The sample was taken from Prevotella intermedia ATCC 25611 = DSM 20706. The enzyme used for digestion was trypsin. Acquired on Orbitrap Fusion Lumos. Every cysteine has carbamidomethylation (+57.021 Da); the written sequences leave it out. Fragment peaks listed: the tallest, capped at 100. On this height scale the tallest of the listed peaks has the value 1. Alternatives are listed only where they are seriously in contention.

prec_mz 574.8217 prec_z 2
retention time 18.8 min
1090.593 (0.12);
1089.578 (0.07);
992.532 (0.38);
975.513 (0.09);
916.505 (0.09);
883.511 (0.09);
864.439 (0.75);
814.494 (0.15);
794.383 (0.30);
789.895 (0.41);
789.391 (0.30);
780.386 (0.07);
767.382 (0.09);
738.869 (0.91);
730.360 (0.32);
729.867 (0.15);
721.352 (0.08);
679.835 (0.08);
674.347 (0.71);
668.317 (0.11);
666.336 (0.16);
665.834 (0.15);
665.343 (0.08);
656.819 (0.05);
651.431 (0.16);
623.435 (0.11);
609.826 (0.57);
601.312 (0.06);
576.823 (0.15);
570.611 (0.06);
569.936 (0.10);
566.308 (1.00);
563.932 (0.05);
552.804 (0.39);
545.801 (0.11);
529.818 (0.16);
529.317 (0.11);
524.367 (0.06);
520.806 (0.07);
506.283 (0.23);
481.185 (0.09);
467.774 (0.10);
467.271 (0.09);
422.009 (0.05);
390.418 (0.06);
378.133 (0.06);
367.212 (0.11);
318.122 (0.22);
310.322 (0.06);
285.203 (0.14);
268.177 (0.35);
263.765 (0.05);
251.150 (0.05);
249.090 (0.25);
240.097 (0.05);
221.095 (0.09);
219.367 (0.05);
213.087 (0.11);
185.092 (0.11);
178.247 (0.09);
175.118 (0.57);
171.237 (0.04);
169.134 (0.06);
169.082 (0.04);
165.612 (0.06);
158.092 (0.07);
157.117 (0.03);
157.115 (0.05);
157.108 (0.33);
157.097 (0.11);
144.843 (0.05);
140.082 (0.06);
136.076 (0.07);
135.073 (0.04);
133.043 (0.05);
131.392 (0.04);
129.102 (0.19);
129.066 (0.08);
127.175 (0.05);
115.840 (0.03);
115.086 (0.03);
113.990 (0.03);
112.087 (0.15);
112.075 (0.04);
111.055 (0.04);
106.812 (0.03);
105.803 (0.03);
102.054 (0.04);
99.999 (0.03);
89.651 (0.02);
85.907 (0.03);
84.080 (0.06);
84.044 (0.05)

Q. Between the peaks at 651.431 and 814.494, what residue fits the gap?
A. They sit 163.063 apart, and that matches tyrosine (Y) (residue mass 163.063).

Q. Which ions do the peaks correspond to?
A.
* 175.118 = y1
* 668.317 = y5
* 767.382 = y6
* 864.439 = y7
* 992.532 = y8
* 285.203 = b2
* 651.431 = b6
* 814.494 = b7
* 157.108 = y1-H2O
* 158.092 = y1-NH3
* 318.122 = y2-NH3
* 481.185 = y3-NH3
* 975.513 = y8-NH3
* 268.177 = b2-NH3
* 623.435 = a6
* 566.308 = precursor-NH3++
* 84.080 = imm(K-NH3)
* 112.087 = imm(R-NH3)
* 133.043 = imm(C(cam))
* 136.076 = imm(Y)

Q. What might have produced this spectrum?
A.
  RKPVAVYCR [very high]

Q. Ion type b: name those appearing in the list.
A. b2, b6 and b7.

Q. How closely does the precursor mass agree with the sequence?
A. The calculated value is m/z 574.8215, and the resulting error is +0.4 ppm.